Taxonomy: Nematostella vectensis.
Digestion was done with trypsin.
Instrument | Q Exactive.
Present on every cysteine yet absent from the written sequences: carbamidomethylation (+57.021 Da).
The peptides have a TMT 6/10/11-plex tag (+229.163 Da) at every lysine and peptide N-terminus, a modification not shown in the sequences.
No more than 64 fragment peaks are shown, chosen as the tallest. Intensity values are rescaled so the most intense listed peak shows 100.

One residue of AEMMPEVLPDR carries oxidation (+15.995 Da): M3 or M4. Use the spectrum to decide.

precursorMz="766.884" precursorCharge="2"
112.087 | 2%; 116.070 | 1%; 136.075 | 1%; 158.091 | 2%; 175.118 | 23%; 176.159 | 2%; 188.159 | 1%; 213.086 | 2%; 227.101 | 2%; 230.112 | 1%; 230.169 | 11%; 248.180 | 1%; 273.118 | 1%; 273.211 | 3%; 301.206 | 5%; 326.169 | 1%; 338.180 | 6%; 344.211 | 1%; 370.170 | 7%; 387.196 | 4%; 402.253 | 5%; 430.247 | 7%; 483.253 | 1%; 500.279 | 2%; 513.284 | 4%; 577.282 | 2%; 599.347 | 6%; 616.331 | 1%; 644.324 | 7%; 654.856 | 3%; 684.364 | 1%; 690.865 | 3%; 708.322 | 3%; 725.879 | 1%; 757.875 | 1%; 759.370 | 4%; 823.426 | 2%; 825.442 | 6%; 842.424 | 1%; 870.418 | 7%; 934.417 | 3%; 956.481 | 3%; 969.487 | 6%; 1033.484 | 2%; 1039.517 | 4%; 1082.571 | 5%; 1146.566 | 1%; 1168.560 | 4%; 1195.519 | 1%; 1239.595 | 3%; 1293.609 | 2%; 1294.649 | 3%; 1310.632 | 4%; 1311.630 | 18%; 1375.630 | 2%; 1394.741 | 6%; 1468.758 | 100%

It is M3, and not M4, that fits b3 at 577.282 and y8 at 956.481. The site is M3: AEM(+15.99)MPEVLPDR.

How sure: near certain
Peaks accounted for: y1 +R = 175.12; y3 +PD = 387.20; y4 +L = 500.28; y5 +V = 599.35; y7 +PE = 825.44; y8 +M = 956.48; b1 +A = 301.21; b2 +E = 430.25; b3 +M(+15.99) = 577.28; b4 +M = 708.32; b6 +PE = 934.42; b7 +V = 1033.48; b8 +L = 1146.57; y1-NH3 = 158.09; y2-NH3 = 273.12; y3-NH3 = 370.17; y4-NH3 = 483.25; y9-CH4SO = 1039.52; y10-CH4SO = 1168.56; b3-CH4SO = 513.28; b4-CH4SO = 644.32; b6-CH4SO = 870.42; b7-CH4SO = 969.49; b8-CH4SO = 1082.57; b10-CH4SO = 1294.65; a1 = 273.21; a2 = 402.25; precursor-H2O^2 = 757.88; internal-PEV = 326.17; Imm-R-NH3 = 112.09; intact tag = 230.17